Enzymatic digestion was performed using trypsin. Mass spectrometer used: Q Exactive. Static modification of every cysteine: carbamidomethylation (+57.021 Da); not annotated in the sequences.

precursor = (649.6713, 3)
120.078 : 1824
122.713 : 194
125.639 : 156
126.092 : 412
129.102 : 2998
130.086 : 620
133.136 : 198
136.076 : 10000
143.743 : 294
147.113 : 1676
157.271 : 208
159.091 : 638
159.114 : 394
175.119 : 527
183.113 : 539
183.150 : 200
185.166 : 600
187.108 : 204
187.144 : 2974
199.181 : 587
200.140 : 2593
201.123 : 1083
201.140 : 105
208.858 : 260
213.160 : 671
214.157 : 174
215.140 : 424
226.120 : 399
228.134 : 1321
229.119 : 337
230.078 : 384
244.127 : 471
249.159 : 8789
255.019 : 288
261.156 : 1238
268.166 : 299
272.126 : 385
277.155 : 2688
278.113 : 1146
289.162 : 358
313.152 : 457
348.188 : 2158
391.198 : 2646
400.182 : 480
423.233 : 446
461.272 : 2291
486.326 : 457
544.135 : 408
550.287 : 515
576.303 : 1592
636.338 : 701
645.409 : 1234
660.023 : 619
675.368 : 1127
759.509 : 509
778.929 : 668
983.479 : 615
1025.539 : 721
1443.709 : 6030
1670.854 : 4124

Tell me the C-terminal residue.
Lysine (K)

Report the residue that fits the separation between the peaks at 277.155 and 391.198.
With a residue mass of 114.043, asparagine (N) matches the gap of 114.043.

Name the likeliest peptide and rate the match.
1) LYNLGDVFNHVVDISNK: near certain, 99%

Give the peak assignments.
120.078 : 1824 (?)
122.713 : 194 (?)
125.639 : 156 (?)
126.092 : 412 (?)
129.102 : 2998 (y1-H2O)
130.086 : 620 (y1-NH3)
133.136 : 198 (?)
136.076 : 10000 (Y immonium)
143.743 : 294 (?)
147.113 : 1676 (y1)
157.271 : 208 (?)
159.091 : 638 (?)
159.114 : 394 (?)
175.119 : 527 (?)
183.113 : 539 (IS-H2O internal)
183.150 : 200 (?)
185.166 : 600 (?)
187.108 : 204 (?)
187.144 : 2974 (?)
199.181 : 587 (?)
200.140 : 2593 (NL-CO internal)
201.123 : 1083 (IS internal)
201.140 : 105 (NL-CO internal isotope)
208.858 : 260 (?)
213.160 : 671 (?)
214.157 : 174 (?)
215.140 : 424 (?)
226.120 : 399 (?)
228.134 : 1321 (NL internal)
229.119 : 337 (DI internal)
230.078 : 384 (?)
244.127 : 471 (y2-NH3)
249.159 : 8789 (a2)
255.019 : 288 (?)
261.156 : 1238 (y2)
268.166 : 299 (?)
272.126 : 385 (GDV internal)
277.155 : 2688 (b2)
278.113 : 1146 (YN internal)
289.162 : 358 (?)
313.152 : 457 (?)
348.188 : 2158 (y3)
391.198 : 2646 (b3)
400.182 : 480 (NLGD internal)
423.233 : 446 (?)
461.272 : 2291 (y4)
486.326 : 457 (?)
544.135 : 408 (?)
550.287 : 515 (?)
576.303 : 1592 (y5)
636.338 : 701 (y11(2+))
645.409 : 1234 (?)
660.023 : 619 (?)
675.368 : 1127 (y6)
759.509 : 509 (?)
778.929 : 668 (?)
983.479 : 615 (?)
1025.539 : 721 (y9)
1443.709 : 6030 (?)
1670.854 : 4124 (y15)

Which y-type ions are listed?
y1, y2, y3, y4, y5, y6, y9, y11 and y15.

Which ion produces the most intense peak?
m/z 136.076 is labelled Y immonium, which refers to the immonium ion of tyrosine.